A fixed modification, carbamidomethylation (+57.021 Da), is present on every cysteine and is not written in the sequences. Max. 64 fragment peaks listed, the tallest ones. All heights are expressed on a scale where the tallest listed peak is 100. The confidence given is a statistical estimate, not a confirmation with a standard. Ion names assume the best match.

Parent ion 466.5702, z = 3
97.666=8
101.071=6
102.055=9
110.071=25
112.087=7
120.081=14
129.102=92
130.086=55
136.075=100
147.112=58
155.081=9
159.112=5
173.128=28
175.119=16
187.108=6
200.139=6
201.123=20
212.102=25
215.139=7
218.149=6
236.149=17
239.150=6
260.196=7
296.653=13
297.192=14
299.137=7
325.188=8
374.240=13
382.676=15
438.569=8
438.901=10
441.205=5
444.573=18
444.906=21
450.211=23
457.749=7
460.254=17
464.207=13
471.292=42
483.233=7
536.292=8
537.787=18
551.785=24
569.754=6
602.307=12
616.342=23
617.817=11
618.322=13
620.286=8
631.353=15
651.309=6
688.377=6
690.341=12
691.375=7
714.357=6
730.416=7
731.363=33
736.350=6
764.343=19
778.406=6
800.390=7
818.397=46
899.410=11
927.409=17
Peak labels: 110.071 immonium H, 112.087 immonium R-NH3, 129.102 y1-H2O, 130.086 y1-NH3, 136.075 immonium Y, 147.112 y1, 155.081 int(PG), 159.112 y3++, 212.102 int(PGG), 236.149 y5++, 260.196 y2, 299.137 a2, 325.188 int(PGGL), 374.240 y4, 382.676 b6++, 464.207 b7++, 471.292 y5, 483.233 b3, 536.292 y10++, 569.754 b10++, 617.817 y11++, 618.322 y11++ iso1, 620.286 b4, 691.375 y7, 736.350 a6, 764.343 b6, 778.406 y8, 899.410 a7, 927.409 b7
Ranked matches: {"YYRHSGYPGGLK": "99%"}
Modifications: none
Elemental formula: C65H92N18O17
Calculated monoisotopic mass: 1396.6888 Da
Precursor error: -0.0 ppm
Matched intensity: 56%
Bonds covered: 11 of 11
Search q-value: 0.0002
Observed mass: 1396.689 Da
Stretches of unproven order: none

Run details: Enzymatic digestion was performed using trypsin. Acquisition details: instrument Q Exactive Plus, fragmentation HCD.